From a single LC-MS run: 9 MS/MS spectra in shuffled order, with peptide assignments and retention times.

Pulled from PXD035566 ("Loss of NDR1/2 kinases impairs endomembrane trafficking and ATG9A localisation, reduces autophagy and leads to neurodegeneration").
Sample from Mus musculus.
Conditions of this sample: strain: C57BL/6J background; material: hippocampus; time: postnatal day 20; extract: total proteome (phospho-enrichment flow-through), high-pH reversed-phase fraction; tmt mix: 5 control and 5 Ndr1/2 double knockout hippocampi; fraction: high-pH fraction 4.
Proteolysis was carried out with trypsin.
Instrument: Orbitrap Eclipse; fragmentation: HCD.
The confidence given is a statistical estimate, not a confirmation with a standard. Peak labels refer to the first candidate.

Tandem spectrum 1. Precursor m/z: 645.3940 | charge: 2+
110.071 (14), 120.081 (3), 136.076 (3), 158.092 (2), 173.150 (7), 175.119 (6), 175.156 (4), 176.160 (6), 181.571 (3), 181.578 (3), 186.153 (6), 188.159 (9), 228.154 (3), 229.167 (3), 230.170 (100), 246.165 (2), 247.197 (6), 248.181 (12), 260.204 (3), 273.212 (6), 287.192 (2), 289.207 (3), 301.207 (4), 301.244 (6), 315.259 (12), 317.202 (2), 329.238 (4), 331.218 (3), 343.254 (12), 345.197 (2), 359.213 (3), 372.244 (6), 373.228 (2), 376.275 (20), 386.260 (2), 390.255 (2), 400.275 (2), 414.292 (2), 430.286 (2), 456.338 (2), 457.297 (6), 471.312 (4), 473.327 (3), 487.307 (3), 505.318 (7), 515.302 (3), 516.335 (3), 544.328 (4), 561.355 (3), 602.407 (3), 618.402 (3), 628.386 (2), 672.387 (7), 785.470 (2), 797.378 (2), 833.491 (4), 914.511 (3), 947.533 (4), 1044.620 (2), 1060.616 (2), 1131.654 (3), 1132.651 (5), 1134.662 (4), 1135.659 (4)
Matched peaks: 376.275 [y1] | 505.318 [y2] | 618.402 [y3] | 833.491 [y5] | 947.533 [y6] | 343.254 [b1] | 457.297 [b2] | 544.328 [b3] | 672.387 [b4] | 785.470 [b5] | 914.511 [b6] | 487.307 [y2-H2O] | 315.259 [a1] | 516.335 [a3] | 230.170 [tag ion]
Ranked matches:
  [+229.1629]-LNSQIEK[+229.1629] (confidence 0.99)
Retention time: 54.2 min

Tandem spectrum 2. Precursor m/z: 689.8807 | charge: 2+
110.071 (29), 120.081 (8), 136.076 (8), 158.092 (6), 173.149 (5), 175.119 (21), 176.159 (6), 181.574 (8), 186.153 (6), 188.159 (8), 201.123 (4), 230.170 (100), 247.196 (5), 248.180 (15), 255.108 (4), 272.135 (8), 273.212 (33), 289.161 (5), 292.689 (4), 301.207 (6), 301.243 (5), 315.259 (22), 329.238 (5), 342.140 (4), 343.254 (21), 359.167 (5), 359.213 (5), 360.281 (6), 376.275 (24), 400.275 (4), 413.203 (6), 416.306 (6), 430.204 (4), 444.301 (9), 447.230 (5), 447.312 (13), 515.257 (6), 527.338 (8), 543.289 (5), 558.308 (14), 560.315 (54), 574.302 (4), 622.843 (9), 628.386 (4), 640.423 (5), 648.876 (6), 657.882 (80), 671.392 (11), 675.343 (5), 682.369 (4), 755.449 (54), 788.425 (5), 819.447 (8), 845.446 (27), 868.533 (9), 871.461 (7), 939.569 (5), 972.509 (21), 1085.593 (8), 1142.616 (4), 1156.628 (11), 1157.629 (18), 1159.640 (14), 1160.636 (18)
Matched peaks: 175.119 [y1] | 289.161 [y2] | 447.230 [y4] | 560.315 [y5] | 675.343 [y6] | 788.425 [y7] | 343.254 [b1] | 444.301 [b2] | 819.447 [b5] | 158.092 [y1-NH3] | 272.135 [y2-NH3] | 359.167 [y3-NH3] | 430.204 [y4-NH3] | 543.289 [y5-NH3] | 871.461 [y8-CH4SO] | 972.509 [y9-CH4SO] | 527.338 [b3-CH4SO] | 640.423 [b4-CH4SO] | 755.449 [b5-CH4SO] | 868.533 [b6-CH4SO] | 939.569 [b7-CH4SO] | 315.259 [a1] | 416.306 [a2] | 657.882 [p-CH4SO^2] | 230.170 [tag ion]
Ranked matches:
  [+229.1629]-LTM[+15.9949]LDIASNR (confidence 0.99)
Retention time: 79.3 min

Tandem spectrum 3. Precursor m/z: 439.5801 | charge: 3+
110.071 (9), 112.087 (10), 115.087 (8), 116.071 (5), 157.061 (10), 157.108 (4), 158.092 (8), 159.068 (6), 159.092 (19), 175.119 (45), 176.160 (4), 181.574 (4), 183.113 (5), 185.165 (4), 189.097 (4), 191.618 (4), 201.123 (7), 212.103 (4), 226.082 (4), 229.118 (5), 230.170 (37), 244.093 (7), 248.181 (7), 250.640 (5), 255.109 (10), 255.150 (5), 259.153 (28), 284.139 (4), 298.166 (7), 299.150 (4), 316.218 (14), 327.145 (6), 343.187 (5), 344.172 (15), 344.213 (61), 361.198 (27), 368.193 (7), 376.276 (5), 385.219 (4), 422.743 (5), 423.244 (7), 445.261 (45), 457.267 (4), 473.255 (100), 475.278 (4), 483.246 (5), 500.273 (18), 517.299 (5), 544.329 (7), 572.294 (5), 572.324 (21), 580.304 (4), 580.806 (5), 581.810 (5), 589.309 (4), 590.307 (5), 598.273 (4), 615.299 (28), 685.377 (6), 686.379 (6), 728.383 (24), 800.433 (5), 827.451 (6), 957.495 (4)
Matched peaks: 175.119 [y1] | 361.198 [y2] | 517.299 [y3] | 259.153 [y3^2] | 422.743 [y6^2] | 344.213 [b1] | 473.255 [b2] | 572.324 [b3] | 800.433 [b5] | 157.108 [y1-H2O] | 158.092 [y1-NH3] | 343.187 [y2-H2O] | 344.172 [y2-NH3] | 500.273 [y3-NH3] | 250.640 [y3-NH3^2] | 615.299 [y4-NH3] | 728.383 [y5-NH3] | 827.451 [y6-NH3] | 316.218 [a1] | 445.261 [a2] | 544.329 [a3] | 201.123 [EV-CO internal] | 229.118 [EV internal] | 385.219 [LDR internal] | 112.087 [immonium R-NH3] | 159.092 [immonium W] | 230.170 [tag ion]
Ranked matches:
  [+229.1629]-NEVLDRWR (confidence 0.99)
Retention time: 54.4 min

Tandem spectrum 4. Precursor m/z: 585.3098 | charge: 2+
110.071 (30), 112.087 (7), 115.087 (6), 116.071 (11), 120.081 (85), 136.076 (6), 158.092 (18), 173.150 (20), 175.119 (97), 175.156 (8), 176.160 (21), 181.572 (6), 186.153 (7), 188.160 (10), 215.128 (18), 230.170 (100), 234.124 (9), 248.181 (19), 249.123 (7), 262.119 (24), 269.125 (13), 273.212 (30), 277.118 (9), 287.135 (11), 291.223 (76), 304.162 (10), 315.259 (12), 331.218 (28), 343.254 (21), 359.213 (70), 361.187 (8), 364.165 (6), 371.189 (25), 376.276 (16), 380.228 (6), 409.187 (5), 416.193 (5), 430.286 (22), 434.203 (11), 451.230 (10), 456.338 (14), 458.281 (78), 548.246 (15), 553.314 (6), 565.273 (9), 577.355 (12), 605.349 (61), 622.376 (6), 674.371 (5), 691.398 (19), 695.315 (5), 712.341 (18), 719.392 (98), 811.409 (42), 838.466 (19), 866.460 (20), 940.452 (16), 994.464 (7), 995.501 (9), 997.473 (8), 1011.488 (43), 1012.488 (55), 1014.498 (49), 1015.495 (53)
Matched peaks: 175.119 [y1] | 304.162 [y2] | 451.230 [y3] | 565.273 [y4] | 712.341 [y5] | 811.409 [y6] | 359.213 [b1] | 458.281 [b2] | 605.349 [b3] | 719.392 [b4] | 866.460 [b5] | 995.501 [b6] | 158.092 [y1-NH3] | 287.135 [y2-NH3] | 434.203 [y3-NH3] | 548.246 [y4-NH3] | 695.315 [y5-NH3] | 331.218 [a1] | 430.286 [a2] | 577.355 [a3] | 691.398 [a4] | 838.466 [a5] | 234.124 [FN-CO internal] | 249.123 [FE-CO internal] | 262.119 [FN internal] | 277.118 [FE internal] | 361.187 [VFN internal] | 409.187 [FNF internal] | 112.087 [immonium R-NH3] | 120.081 [immonium F] | 230.170 [tag ion]
Ranked matches:
  [+229.1629]-EVFNFER (confidence 0.99)
Retention time: 79.7 min

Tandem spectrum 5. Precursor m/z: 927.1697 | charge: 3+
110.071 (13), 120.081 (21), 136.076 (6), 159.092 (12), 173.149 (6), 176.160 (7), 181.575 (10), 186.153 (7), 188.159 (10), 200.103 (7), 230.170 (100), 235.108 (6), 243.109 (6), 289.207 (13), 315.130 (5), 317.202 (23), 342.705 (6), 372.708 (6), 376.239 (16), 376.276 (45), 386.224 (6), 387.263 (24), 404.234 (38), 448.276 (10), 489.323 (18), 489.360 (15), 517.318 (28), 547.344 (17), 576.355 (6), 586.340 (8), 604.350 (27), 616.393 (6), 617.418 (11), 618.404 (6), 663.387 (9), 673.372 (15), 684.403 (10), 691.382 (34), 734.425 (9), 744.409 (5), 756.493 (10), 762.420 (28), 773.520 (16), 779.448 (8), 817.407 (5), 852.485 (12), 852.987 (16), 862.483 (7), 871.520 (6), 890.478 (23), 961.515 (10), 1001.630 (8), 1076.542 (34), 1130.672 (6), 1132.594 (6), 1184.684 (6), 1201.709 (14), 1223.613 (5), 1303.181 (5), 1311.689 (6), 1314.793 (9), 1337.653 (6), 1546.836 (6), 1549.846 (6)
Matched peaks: 376.276 [y1] | 489.360 [y2] | 617.418 [y3] | 773.520 [y4] | 387.263 [y4^2] | 1001.630 [y6] | 1130.672 [y7] | 1201.709 [y8] | 1314.793 [y9] | 852.485 [y12^2] | 317.202 [b1] | 404.234 [b2] | 517.318 [b3] | 604.350 [b4] | 691.382 [b5] | 762.420 [b6] | 890.478 [b7] | 961.515 [b8] | 1076.542 [b9] | 1223.613 [b10] | 1337.653 [b11] | 756.493 [y4-NH3] | 871.520 [y5-NH3] | 1184.684 [y8-NH3] | 386.224 [b2-H2O] | 586.340 [b4-H2O] | 673.372 [b5-H2O] | 744.409 [b6-H2O] | 289.207 [a1] | 376.239 [a2] | 489.323 [a3] | 576.355 [a4] | 663.387 [a5] | 734.425 [a6] | 862.483 [a7] | 200.103 [AQ internal] | 243.109 [NQ internal] | 315.130 [QAD internal] | 120.081 [immonium F] | 230.170 [tag ion] | 852.987 [y12^2 M+1]
Ranked matches:
  [+229.1629]-SSLSSAQADFNQLAELDRQIK[+229.1629] (confidence 0.99)
Retention time: 122.8 min

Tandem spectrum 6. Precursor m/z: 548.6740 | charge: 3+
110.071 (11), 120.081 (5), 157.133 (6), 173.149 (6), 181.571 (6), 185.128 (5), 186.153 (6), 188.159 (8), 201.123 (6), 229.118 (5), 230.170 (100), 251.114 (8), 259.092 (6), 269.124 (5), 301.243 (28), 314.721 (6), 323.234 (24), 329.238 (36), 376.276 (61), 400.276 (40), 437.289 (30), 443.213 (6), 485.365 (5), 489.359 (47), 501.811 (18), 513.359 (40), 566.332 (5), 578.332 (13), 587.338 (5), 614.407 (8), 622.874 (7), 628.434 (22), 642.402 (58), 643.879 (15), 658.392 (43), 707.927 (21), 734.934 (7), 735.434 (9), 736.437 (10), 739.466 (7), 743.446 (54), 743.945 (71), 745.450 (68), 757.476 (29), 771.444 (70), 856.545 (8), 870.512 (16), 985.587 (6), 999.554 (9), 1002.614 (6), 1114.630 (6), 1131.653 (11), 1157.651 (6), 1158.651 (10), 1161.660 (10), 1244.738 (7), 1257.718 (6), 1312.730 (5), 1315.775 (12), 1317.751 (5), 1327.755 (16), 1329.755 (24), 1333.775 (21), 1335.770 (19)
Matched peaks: 376.276 [y1] | 489.359 [y2] | 323.234 [y3^2] | 437.289 [y5^2] | 1002.614 [y6] | 501.811 [y6^2] | 1131.653 [y7] | 566.332 [y7^2] | 1244.738 [y8] | 622.874 [y8^2] | 1315.775 [y9] | 658.392 [y9^2] | 329.238 [b1] | 400.276 [b2] | 513.359 [b3] | 642.402 [b4] | 771.444 [b5] | 870.512 [b6] | 999.554 [b7] | 578.332 [b8^2] | 628.434 [y3-NH3] | 314.721 [y3-NH3^2] | 757.476 [y4-NH3] | 856.545 [y5-NH3] | 985.587 [y6-NH3] | 1114.630 [y7-NH3] | 301.243 [a1] | 485.365 [a3] | 614.407 [a4] | 743.446 [a5] | 157.133 [AL-CO internal] | 185.128 [AL internal] | 201.123 [EV-CO internal] | 229.118 [EV internal] | 259.092 [EE internal] | 443.213 [ALEE internal] | 230.170 [tag ion]
Ranked matches:
  [+229.1629]-VALEEVERLK[+229.1629] (confidence 0.99)
Retention time: 92.6 min

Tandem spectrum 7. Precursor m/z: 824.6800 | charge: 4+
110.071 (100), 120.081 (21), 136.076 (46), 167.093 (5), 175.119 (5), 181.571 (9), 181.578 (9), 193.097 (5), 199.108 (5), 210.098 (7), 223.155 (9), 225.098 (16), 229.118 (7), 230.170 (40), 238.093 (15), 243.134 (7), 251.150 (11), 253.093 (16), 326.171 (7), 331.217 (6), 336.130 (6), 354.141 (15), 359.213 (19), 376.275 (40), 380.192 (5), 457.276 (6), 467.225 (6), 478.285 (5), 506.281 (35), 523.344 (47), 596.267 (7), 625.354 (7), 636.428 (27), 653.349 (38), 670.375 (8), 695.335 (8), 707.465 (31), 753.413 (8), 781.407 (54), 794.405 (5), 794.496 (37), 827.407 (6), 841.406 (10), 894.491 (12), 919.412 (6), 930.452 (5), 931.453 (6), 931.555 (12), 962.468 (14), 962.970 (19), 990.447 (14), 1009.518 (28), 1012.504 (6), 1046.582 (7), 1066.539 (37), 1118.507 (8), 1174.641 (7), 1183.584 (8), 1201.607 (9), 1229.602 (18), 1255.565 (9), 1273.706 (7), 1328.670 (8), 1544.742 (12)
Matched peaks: 376.275 [y1] | 523.344 [y2] | 636.428 [y3] | 707.465 [y4] | 794.496 [y5] | 931.555 [y6] | 1046.582 [y7] | 1174.641 [y8] | 1273.706 [y9] | 1201.607 [y19^2] | 359.213 [b1] | 506.281 [b2] | 653.349 [b3] | 781.407 [b4] | 894.491 [b5] | 1009.518 [b6] | 1066.539 [b7] | 1229.602 [b8] | 1328.670 [b9] | 1544.742 [b11] | 841.406 [b12^2] | 962.468 [b14^2] | 457.276 [y6-H2O^2] | 331.217 [a1] | 478.285 [a2] | 625.354 [a3] | 753.413 [a4] | 223.155 [HI-CO internal] | 225.098 [HS internal] | 229.118 [ID internal] | 243.134 [IE internal] | 251.150 [HI internal] | 253.093 [DH internal] | 336.130 [TDH-H2O internal] | 354.141 [TDH internal] | 380.192 [HIE internal] | 467.225 [TDHI internal] | 110.071 [immonium H] | 120.081 [immonium F] | 136.076 [immonium Y] | 230.170 [tag ion] | 962.970 [b14^2 M+1]
Ranked matches:
  [+229.1629]-EFFQIDGYVTDHIEVVQDHSALFK[+229.1629] (confidence 0.99)
Retention time: 140.0 min

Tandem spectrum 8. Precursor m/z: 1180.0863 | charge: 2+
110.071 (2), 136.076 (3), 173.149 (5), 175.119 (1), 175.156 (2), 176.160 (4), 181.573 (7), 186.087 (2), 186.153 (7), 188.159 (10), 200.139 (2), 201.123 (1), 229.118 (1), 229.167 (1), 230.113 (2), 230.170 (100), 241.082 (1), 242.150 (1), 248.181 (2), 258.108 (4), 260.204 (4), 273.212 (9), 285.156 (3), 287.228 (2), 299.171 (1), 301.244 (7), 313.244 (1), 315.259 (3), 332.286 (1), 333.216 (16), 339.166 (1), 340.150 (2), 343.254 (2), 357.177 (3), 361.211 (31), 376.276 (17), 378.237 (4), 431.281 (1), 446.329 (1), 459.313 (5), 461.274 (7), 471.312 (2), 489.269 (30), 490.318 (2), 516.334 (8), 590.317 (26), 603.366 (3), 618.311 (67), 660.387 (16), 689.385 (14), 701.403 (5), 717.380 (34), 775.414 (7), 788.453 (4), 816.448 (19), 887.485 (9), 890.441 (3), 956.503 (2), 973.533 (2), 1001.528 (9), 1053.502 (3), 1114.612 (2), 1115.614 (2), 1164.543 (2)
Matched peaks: 376.276 [y1] | 361.211 [b1] | 489.269 [b2] | 618.311 [b3] | 717.380 [b4] | 816.448 [b5] | 887.485 [b6] | 1001.528 [b7] | 1114.612 [b8] | 459.313 [y2-CH4SO] | 516.334 [y3-CH4SO] | 603.366 [y4-CH4SO] | 660.387 [y5-CH4SO] | 775.414 [y6-CH4SO] | 890.441 [y7-CH4SO] | 1053.502 [y8-CH4SO] | 333.216 [a1] | 461.274 [a2] | 590.317 [a3] | 689.385 [a4] | 788.453 [a5] | 973.533 [a7] | 186.087 [AN internal] | 201.123 [EV-CO internal] | 229.118 [EV internal] | 230.113 [QE-CO internal] | 242.150 [LQ internal] | 258.108 [QE internal] | 285.156 [VAN internal] | 299.171 [ANL internal] | 339.166 [QEV-H2O internal] | 357.177 [QEV internal] | 136.076 [immonium Y] | 230.170 [tag ion] | 1115.614 [b8 M+1]
Ranked matches:
  [+229.1629]-MQEVVANLQYDDGSGM[+15.9949]K[+229.1629] (confidence 0.99)
Retention time: 102.7 min

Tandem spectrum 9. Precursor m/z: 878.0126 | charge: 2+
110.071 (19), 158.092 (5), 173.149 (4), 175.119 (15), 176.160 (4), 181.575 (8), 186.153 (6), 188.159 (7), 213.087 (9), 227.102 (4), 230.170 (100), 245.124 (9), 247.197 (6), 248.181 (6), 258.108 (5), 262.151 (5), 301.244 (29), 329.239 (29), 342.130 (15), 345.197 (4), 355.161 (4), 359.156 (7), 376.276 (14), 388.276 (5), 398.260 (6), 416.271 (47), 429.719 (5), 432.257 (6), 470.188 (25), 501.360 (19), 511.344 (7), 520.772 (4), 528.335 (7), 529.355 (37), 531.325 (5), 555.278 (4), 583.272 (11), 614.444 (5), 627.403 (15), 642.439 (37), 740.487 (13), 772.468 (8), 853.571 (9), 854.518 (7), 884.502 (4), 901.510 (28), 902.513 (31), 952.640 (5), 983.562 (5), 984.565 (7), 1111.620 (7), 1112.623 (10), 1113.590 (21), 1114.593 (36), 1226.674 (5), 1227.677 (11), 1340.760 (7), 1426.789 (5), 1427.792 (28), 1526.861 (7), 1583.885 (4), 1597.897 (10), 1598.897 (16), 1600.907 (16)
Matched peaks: 175.119 [y1] | 262.151 [y2] | 432.257 [y4] | 531.325 [y5] | 772.468 [y7] | 901.510 [y8] | 1113.590 [y10] | 1226.674 [y11] | 1426.789 [y13] | 329.239 [b1] | 416.271 [b2] | 529.355 [b3] | 642.439 [b4] | 854.518 [b6] | 983.562 [b7] | 1111.620 [b8] | 158.092 [y1-NH3] | 245.124 [y2-NH3] | 398.260 [b2-H2O] | 511.344 [b3-H2O] | 301.244 [a1] | 388.276 [a2] | 501.360 [a3] | 614.444 [a4] | 213.087 [PD internal] | 258.108 [EQ internal] | 342.130 [PDE internal] | 470.188 [PDEQ internal] | 583.272 [PDEQI internal] | 230.170 [tag ion] | 902.513 [y8 M+1]
Ranked matches:
  [+229.1629]-VSLLPDEQIVGISR (confidence 0.99)
Retention time: 120.5 min